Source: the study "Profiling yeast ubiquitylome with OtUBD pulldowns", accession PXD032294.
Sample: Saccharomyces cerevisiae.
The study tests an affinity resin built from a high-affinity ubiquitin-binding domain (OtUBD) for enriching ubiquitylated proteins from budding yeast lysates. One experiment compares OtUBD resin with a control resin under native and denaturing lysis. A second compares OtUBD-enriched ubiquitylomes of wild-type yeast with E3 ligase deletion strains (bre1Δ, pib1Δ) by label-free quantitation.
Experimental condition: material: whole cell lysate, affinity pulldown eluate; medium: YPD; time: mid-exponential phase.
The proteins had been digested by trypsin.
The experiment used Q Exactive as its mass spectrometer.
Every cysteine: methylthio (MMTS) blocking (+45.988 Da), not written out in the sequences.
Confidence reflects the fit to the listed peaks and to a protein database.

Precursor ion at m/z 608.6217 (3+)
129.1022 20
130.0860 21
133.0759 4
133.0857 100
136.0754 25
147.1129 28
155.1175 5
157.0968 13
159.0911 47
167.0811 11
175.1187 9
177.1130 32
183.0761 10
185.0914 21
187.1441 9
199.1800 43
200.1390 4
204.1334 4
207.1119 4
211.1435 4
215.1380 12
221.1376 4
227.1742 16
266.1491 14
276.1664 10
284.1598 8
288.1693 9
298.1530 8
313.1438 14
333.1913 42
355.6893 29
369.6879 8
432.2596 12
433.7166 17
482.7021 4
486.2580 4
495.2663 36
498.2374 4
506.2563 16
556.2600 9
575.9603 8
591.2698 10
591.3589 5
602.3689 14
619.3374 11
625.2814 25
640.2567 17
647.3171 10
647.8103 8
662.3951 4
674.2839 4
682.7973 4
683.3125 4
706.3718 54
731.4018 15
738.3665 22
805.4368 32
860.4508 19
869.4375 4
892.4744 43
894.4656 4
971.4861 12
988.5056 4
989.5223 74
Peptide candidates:
* FDRHS[+79.9663]IQEEGLVWK | almost certain
Modified residues: phosphorylation on S5
Monoisotopic mass: 1822.8403 Da
Mass error: +1.6 ppm
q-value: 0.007
Protein match: Oligopeptide transporter 1 (OPT1, P40897)
Location: 63-76
Species: Saccharomyces cerevisiae
Measured neutral mass: 1822.843 Da
Residues the ladder does not order: F1-H4, S5-I6
Interpreted peaks: {"129.1022": "y1-H2O", "130.0860": "y1-NH3", "147.1129": "y1", "159.0911": "imm W", "313.1438": "b5-H3PO4^2", "333.1913": "y2", "369.6879": "b6-H3PO4^2", "432.2596": "y3", "433.7166": "b7-H3PO4^2", "482.7021": "b7^2", "498.2374": "b8-H3PO4^2", "556.2600": "b4", "575.9603": "precursor-H3PO4^3", "591.2698": "b10-H3PO4^2", "602.3689": "y5", "625.2814": "b5-H3PO4", "640.2567": "b10^2", "647.8103": "b11-H3PO4^2", "731.4018": "y6", "738.3665": "b6-H3PO4", "860.4508": "y7", "971.4861": "y8-NH3", "988.5056": "y8"}